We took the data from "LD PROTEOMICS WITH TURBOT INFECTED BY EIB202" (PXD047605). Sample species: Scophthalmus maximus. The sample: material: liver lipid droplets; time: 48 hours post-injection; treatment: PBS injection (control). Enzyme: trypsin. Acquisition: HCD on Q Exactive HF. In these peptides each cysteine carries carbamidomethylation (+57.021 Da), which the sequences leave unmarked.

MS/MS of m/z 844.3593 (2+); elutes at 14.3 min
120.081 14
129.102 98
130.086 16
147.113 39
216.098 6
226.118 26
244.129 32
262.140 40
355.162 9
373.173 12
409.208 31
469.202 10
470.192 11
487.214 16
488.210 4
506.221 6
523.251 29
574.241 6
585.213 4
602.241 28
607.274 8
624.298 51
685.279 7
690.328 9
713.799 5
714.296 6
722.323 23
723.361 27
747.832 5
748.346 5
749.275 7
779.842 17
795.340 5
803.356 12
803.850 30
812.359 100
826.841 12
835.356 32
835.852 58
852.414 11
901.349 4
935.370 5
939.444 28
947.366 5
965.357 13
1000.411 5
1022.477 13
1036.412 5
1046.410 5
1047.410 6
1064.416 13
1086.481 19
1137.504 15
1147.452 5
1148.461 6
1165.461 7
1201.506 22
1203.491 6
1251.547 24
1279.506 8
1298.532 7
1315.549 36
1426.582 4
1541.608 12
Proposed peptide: [Acetyl]-SDKNDM[Oxidation]SEVTNFDK (prob. 99%)
PTMs: acetylation on the N-terminus and oxidation on M6; Formula: C68H106N18O30S; Mass error: -0.1 ppm; Share of listed intensity explained: 89%; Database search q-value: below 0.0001
What each peak is: 812.359: prec-CH4SO 2+ | 129.102: y1-H2O | 835.852: prec-NH3 2+ | 624.298: y5 | 262.140: y2 | 147.113: y1 | 1315.549: y11 | 835.356: prec-H2O 2+ | 244.129: y2-H2O | 409.208: y3 | 523.251: y4 | 939.444: y8 | 602.241: b5 | 723.361: y6 | 1251.547: y11-CH4SO | 722.323: y12 2+ | 1201.506: y10 | 1086.481: y9 | 779.842: y13 2+ | 487.214: b4 | 130.086: y1-NH3 | 1137.504: y10-CH4SO | 120.081: immonium F | 965.357: b8 | 1022.477: y9-CH4SO | 1064.416: b9 | 373.173: b3 | 1541.608: b13 | 470.192: b4-NH3 | 852.414: y7 | 469.202: b4-H2O | 690.328: y12-CH4SO 2+ | 355.162: b3-H2O | 1279.506: b11 | 607.274: y5-NH3 | 685.279: b6-CH4SO | 1165.461: b10 | 1298.532: y11-NH3 | 749.275: b6 | 1047.410: b9-NH3 | 216.098: internal TN | 1148.461: b10-H2O iso1 | 506.221: y4-NH3 | 574.241: b10-H2O 2+ | 714.296: b12 2+ iso1 | 1147.452: b10-H2O | 1046.410: b9-H2O | 713.799: b12 2+ | 901.349: b8-CH4SO | 585.213: b5-NH3 | 1426.582: b12